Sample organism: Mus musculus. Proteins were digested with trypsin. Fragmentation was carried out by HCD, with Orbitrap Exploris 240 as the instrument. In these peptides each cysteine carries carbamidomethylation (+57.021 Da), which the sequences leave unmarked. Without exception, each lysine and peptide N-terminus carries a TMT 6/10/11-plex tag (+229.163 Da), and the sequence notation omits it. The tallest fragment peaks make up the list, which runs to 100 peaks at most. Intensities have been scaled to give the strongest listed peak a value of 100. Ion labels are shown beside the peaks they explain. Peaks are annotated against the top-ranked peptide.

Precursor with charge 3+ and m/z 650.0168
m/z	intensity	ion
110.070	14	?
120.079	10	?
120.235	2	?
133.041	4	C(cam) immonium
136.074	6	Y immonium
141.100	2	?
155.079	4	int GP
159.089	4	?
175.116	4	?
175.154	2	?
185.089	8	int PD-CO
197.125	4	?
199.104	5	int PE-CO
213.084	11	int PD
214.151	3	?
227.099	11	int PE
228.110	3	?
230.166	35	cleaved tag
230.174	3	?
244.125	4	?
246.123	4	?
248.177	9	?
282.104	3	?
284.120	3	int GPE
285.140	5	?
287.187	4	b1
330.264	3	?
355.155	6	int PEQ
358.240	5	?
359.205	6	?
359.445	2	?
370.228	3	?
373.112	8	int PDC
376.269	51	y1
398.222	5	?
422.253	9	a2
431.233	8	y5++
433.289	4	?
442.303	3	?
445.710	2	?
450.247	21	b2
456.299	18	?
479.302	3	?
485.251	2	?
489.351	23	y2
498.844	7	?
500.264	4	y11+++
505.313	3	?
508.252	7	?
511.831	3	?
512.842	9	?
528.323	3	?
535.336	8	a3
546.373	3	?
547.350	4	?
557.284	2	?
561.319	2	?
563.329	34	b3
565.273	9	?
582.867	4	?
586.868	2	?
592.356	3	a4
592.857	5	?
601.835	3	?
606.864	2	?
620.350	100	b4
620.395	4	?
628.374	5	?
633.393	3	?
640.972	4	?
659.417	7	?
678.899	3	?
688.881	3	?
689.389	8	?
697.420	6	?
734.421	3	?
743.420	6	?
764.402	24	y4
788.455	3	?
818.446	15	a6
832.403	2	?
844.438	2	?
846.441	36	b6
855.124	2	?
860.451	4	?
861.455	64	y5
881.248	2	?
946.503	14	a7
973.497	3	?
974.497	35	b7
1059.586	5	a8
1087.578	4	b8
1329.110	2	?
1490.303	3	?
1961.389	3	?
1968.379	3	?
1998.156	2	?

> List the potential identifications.
GYLGPEQLPDCLK
Match probability: 99%
Could also be: none